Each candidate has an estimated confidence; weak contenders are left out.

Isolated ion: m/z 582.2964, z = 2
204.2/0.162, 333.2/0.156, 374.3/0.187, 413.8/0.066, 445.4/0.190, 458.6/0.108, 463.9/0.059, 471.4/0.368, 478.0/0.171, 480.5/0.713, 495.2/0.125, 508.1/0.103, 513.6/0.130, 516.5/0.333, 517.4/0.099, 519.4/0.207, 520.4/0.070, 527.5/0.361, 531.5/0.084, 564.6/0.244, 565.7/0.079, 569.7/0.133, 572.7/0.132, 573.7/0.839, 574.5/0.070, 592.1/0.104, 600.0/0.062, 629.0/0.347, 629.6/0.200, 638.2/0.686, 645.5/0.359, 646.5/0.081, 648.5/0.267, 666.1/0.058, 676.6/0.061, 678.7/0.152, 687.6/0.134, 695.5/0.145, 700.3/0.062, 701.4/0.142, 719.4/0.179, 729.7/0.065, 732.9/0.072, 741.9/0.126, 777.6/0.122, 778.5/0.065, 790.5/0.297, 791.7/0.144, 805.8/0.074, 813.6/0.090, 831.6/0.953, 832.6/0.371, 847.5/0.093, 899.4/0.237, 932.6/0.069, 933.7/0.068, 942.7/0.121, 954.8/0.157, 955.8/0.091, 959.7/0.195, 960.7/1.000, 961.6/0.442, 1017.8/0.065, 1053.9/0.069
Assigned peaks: 204.2 is y2+, 374.3 is y4+, 445.4 is y5+, 516.5 is y6+, 645.5 is y7+, 831.6 is y8+, 959.7 is y9+, 480.5 is y9++, 333.2 is b3+, 519.4 is b4+, 648.5 is b5+, 719.4 is b6+, 790.5 is b7+, 847.5 is b8+, 960.7 is b9+, 1017.8 is b10+, 701.4 is b6-H2O+, 932.6 is a9+, 573.7 is precursor-H2O++, 517.4 is y6+ M+1, 520.4 is b4+ M+1, 646.5 is y7+ M+1, 791.7 is b7+ M+1, 832.6 is y8+ M+1, 961.6 is b9+ M+1
Rank 1: GFQWEAAGIGK
ID confidence: very high, 99%
Could also be: none in contention
Mods: none
Theoretical neutral mass: 1162.5771 Da
Precursor mass error: +1.0 ppm
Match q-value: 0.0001
Neutral mass: 1162.578 Da

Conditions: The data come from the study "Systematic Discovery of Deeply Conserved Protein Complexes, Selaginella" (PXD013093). The sample originates from Selaginella moellendorffii. The sample: run type: fraction series; material: green tissue; extract: native protein extract, size exclusion chromatography; fraction: SEC fraction 26. The peptides come from proteins digested with trypsin. Run on Orbitrap Fusion Lumos. The fragment scans are low resolution (about ±0.5 m/z).